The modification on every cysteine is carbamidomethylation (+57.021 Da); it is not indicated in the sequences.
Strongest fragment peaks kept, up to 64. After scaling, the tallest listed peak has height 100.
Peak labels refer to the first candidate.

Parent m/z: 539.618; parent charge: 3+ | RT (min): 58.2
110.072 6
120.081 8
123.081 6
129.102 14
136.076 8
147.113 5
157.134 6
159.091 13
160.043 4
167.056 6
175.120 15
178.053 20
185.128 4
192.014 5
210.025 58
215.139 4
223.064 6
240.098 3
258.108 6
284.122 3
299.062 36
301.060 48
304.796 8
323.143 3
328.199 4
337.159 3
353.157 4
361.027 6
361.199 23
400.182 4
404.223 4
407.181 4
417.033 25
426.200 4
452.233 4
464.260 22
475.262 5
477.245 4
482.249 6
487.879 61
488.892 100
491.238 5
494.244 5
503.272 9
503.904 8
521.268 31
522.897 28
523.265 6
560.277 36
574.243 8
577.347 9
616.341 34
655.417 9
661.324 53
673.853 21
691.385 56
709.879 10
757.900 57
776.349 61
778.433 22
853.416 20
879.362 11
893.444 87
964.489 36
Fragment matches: 159.091 is immonium W | 175.120 is y1 | 215.139 is b2 | 560.277 is y5 | 655.417 is b6 | 661.324 is y6 | 776.349 is y7
Best candidate: TIKAQIWDTAGQER
Probability: 90%
Competing matches: n/a
Modifications: none; Elemental formula: C70H113N21O23; Calculated monoisotopic mass: 1615.8318 Da; Matched intensity: 16%; Bonds covered: 6 of 13; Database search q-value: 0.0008

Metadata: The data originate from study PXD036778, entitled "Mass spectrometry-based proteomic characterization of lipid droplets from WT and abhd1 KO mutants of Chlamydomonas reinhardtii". The specimen is from Chlamydomonas reinhardtii. Sample conditions: material: isolated lipid droplets; treatment: nitrogen starvation; genotype: abhd1-1 knockout. The proteins had been digested by trypsin. Acquisition instrument: Q Exactive HF.